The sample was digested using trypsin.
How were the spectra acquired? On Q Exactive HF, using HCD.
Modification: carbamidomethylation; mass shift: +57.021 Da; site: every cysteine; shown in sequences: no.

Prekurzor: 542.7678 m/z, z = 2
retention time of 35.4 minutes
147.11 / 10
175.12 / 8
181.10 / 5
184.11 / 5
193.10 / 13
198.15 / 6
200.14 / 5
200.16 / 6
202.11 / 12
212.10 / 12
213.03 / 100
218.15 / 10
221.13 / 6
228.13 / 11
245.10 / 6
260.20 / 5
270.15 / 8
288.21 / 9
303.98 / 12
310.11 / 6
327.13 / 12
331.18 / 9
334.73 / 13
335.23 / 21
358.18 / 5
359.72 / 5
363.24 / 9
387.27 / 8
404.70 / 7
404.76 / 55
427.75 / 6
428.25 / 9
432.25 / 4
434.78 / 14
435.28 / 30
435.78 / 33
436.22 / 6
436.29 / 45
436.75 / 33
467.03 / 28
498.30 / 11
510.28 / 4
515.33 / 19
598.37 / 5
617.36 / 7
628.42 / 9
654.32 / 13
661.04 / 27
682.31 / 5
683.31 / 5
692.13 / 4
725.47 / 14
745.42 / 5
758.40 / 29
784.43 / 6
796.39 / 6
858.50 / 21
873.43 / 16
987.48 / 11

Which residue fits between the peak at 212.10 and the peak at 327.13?
Between the peaks lies a gap of 115.03, matching aspartate (D), for which the residue mass is 115.03.

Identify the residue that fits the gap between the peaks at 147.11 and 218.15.
The peaks are 71.04 apart, matching alanine (A) with residue mass 71.04.

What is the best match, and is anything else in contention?
PNDPTQVDAK
Reliability: very strong

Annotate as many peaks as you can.
y1 (147.11); a2 (184.11); y2-H2O (200.14); b2 (212.10); y2 (218.15); b3-NH3 (310.11); b3 (327.13); y6^2 (331.18); y4 (432.25); y7 (758.40); y8 (873.43); y9 (987.48)

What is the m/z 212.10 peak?
m/z 212.10 = b2; the first 2 residues (PN), charge 1+.

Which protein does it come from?
ATP synthase F(0) complex subunit 8 (mt-atp8, Q9MIY6), residues 34 to 43.